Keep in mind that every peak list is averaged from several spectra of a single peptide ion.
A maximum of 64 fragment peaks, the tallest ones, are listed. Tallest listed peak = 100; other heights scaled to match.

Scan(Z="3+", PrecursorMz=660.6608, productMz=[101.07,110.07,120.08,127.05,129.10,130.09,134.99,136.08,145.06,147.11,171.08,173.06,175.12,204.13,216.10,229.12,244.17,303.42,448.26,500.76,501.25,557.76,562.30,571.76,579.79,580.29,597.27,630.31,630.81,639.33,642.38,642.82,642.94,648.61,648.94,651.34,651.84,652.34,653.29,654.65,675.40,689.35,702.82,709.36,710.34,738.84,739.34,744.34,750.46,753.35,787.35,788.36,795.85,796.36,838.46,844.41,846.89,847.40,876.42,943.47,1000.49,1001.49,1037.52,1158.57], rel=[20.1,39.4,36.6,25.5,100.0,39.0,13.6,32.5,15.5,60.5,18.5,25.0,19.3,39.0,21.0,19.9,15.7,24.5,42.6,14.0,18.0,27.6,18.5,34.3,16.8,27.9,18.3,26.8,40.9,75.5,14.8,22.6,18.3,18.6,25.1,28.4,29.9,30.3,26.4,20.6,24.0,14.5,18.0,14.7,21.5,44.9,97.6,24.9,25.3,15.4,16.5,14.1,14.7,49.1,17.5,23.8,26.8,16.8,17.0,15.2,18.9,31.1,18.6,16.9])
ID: DLAM[Oxidation]RIC[Carbamidomethyl]EHYVTVTQK
Confidence in the match: very strong, 99%
Lower-ranked matches: n/a
Modified residues: oxidation on M4 and carbamidomethylation on C7 | Formula: C84H138N24O27S2 | Calculated monoisotopic mass: 1978.9605 Da | Explained intensity: 35% | Backbone bonds with an ion: 8 of 15 | Source protein: 2-dehydro-3-deoxyphosphooctonate aldolase (kdsA, P0A715) | Organism: Escherichia coli
Fragment matches:
Q immonium 101.07
H immonium 110.07
y1-H2O 129.10
y1-NH3 130.09
Y immonium 136.08
y1 147.11
b2 229.12
b9 2+ 571.76
p-CH4SO 3+ 639.33
b10 2+ 653.29
p-H2O 3+ 654.65
y6 675.40
y11 2+ 689.35
b11 2+ 702.82
b12-H2O 2+ 744.34
b12 2+ 753.35
y7 838.46
b14-H2O 2+ 844.41
b7 876.42

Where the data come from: The sample analysed here came from Escherichia coli. The experiment used HCD for fragmentation.